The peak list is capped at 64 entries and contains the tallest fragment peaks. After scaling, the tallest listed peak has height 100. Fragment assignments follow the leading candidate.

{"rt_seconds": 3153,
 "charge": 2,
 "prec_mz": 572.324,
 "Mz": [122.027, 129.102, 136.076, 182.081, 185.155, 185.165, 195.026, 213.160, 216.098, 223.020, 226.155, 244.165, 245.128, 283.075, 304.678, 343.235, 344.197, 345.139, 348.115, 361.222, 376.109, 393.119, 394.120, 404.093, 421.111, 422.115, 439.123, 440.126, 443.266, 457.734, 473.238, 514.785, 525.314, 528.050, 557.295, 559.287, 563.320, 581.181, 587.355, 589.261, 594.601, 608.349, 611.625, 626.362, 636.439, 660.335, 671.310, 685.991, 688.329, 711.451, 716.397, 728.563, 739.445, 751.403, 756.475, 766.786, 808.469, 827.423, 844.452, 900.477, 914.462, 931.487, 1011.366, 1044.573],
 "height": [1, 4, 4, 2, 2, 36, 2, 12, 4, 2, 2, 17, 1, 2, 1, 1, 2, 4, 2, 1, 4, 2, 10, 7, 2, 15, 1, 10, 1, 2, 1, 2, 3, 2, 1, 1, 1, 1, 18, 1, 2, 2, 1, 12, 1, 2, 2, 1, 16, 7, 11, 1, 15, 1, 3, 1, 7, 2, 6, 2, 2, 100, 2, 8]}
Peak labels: 931.487 [y8+], 185.165 [a2+], 587.355 [y5+], 244.165 [y2+], 213.160 [b2+], 716.397 [y6+], 1044.573 [y9+], 844.452 [y7+], 129.102 [y1-H2O+], 345.139 [internal SQE], 216.098 [internal SQ], 457.734 [y8-NH3++], 914.462 [y8-NH3+], 827.423 [y7-NH3+], 226.155 [y2-H2O+], 344.197 [internal PFV], 900.477 [b8+], 473.238 [internal EPFV], 343.235 [y3+], 557.295 [b5+], 563.320 [parent-H2O++], 245.128 [internal PF]
Candidate sequences:
#1 VISQEPFVPK, near certain, 99%
Modifications: none
Molecular formula: C54H86N12O15
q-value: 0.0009
Protein match: Targeting protein for Xklp2 (TPX2, Q9ULW0)
Observed mass: 1142.633 Da
Stretches of unproven order: P6-F7, P9-K10

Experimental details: Origin (species): Homo sapiens. Data were acquired on peptides that had not been treated with a protease. What were the spectra measured on? Orbitrap Fusion Lumos.